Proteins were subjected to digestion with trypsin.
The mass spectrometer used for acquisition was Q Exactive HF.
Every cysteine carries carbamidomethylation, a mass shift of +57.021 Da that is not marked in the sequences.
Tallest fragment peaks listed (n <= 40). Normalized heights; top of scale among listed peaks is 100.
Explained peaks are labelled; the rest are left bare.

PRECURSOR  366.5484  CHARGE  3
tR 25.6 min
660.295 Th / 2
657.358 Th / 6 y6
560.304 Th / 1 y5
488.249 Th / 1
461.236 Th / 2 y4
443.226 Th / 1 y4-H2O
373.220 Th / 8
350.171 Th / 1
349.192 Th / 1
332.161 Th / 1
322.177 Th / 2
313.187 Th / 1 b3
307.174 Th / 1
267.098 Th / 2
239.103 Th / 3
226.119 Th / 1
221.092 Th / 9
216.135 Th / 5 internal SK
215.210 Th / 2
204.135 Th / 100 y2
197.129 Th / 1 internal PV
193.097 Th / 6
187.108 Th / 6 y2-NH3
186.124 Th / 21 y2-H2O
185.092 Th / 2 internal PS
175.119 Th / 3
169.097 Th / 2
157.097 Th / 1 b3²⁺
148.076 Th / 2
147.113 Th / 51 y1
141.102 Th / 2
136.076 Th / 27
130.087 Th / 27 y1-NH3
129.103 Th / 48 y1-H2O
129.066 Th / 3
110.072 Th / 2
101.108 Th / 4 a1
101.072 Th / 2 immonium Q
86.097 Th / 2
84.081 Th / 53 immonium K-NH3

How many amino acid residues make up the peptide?
The peptide has 10 residues.

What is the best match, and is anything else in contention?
{"KPSKPVEQGK": "confident"}

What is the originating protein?
Fibronectin-binding protein A (fnbA, Q99RD2), residues 965 to 974 (not unique: other genes encoding it, 1).